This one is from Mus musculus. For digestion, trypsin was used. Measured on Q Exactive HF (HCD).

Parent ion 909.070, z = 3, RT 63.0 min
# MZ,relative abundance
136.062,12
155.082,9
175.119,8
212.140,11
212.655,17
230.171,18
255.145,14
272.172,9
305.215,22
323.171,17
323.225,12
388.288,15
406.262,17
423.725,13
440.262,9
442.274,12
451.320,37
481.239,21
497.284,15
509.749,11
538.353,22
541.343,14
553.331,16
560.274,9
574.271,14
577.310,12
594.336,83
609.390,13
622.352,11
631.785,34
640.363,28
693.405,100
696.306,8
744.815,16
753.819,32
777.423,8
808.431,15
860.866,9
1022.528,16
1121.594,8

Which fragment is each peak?
PG internal at 155.082; y1 at 175.119; y2-NH3 at 255.145; y2 at 272.172; cleaved tag at 305.215; PGPA internal at 323.171; b1 at 406.262; b5-H3PO4^2+ at 423.725; y4 at 440.262; b6-H3PO4^2+ at 481.239; y5 at 497.284; b7-H3PO4^2+ at 509.749; b2 at 553.331; b8-H3PO4^2+ at 574.271; y6-NH3 at 577.310; y6 at 594.336; b3-H2O at 622.352; b9-H3PO4^2+ at 631.785; b3 at 640.363; y7 at 693.405; b10-H3PO4^2+ at 696.306; b11-H3PO4^2+ at 753.819; b4 at 777.423; y8 at 808.431; b13-H3PO4^2+ at 860.866; y10 at 1022.528; y11 at 1121.594

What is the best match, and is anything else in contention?
* [+304.2071]-TFSHS[+79.9663]DGEDEDVDVDVPGPAPR	secure, 99%

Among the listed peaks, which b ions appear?
b1, b2, b3 and b4.